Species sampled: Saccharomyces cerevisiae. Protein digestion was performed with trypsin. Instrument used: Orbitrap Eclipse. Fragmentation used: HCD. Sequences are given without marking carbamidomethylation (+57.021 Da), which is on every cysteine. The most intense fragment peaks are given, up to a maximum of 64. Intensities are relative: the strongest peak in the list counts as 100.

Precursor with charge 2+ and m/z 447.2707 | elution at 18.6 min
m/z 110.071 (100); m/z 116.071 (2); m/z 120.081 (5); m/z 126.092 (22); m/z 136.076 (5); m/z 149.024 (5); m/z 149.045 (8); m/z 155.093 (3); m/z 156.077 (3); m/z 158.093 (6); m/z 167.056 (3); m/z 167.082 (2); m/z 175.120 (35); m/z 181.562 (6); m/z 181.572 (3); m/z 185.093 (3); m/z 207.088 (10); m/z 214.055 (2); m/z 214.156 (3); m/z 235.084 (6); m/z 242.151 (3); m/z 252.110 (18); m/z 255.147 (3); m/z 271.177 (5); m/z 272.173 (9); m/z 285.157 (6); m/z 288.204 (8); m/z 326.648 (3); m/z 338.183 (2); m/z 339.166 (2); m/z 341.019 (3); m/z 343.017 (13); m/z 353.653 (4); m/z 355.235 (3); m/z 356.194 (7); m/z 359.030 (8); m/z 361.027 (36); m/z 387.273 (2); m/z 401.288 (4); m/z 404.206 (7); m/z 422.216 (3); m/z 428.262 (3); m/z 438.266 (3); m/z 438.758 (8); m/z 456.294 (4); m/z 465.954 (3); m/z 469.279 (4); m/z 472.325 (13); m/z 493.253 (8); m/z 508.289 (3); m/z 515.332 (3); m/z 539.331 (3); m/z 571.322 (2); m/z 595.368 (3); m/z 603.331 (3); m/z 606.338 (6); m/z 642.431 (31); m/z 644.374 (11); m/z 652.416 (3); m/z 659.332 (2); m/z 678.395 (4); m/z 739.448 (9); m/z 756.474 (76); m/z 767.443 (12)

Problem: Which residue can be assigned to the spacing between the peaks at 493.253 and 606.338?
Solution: Gap: 113.085 | Match: leucine or isoleucine (L/I) | Residue mass: 113.084

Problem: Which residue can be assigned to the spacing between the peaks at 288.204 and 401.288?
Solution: It works out to 113.084, which fits leucine or isoleucine (L/I) (residue mass 113.084).

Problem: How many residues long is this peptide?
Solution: The peptide has 7 residues.

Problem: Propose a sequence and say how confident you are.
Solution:
* HNK(ac)ALLR: confident, 99%

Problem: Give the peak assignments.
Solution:
mz,ion
110.071,imm. H
126.092,imm. K(ac)-NH3
158.093,y1-NH3
175.120,y1
214.156,K(ac)A-CO internal
235.084,b2-NH3
242.151,K(ac)A internal
252.110,b2
271.177,y2-NH3
285.157,NK(ac) internal
288.204,y2
355.235,K(ac)AL internal
356.194,NK(ac)A internal
401.288,y3
404.206,b3-H2O
422.216,b3
438.266,precursor-H2O(2+)
438.758,precursor-NH3(2+)
469.279,NK(ac)AL internal
472.325,y4
493.253,b4
606.338,b5
642.431,y5
739.448,y6-NH3
756.474,y6